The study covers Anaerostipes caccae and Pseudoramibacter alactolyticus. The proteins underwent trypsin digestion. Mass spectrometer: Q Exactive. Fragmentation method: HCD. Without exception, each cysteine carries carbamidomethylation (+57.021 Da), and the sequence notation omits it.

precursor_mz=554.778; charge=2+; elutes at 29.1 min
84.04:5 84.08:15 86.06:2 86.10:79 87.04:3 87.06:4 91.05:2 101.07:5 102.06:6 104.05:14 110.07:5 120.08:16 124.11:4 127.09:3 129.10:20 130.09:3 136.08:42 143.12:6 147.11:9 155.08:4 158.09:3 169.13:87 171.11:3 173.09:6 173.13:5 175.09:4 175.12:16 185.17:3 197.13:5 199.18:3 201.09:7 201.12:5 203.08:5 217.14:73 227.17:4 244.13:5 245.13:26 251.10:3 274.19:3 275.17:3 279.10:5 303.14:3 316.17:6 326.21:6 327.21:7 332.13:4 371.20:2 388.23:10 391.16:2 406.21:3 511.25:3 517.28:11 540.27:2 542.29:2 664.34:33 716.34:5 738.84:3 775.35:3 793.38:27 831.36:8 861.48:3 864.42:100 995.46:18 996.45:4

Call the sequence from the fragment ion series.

Charge 2+ and m/z 554.778 put the neutral mass of the precursor at 1107.541 Da.

y ions read from the C-terminal end; the starting point is water plus a proton (19.018):
y1 175.12: +156.10 = R
y2 274.19: +99.07 = V
y3 388.23: +114.04 = N
y4 517.28: +129.05 = E
y5 664.34: +147.06 = F
y6 793.38: +129.04 = E
y7 864.42: +71.04 = A
y8 995.46: +131.04 = M
Subtract the last y ion from the whole peptide (MH+): 113.09 = L/I

b ladder, starting at 1.007 for a proton, read from the N-terminus:
b2 245.13: +244.12 = possibly F + P, or L/I + M (order not shown)
b3 316.17: +71.04 = A

It matches LMAEFENVR, which is 1107.538 Da by calculation. The masses do not tell L from I, so that choice is not read from the ladders.

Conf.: firm
Ion assignments: y1 at 175.12, y2 at 274.19, y3 at 388.23, y4 at 517.28, y5 at 664.34, y6 at 793.38, y7 at 864.42, y8 at 995.46, b2 at 245.13, b3 at 316.17, y1-17 at 158.09, y3-17 at 371.20, a2 at 217.14, internal-AE-28 at 173.09, internal-MA-28 at 175.09, internal-AE at 201.09, internal-MA at 203.08, internal-MAE at 332.13, internal-FEN at 391.16, imm(E-18) at 84.04, imm(L/I) at 86.10, imm(N) at 87.06, imm(E) at 102.06, imm(M) at 104.05, imm(F) at 120.08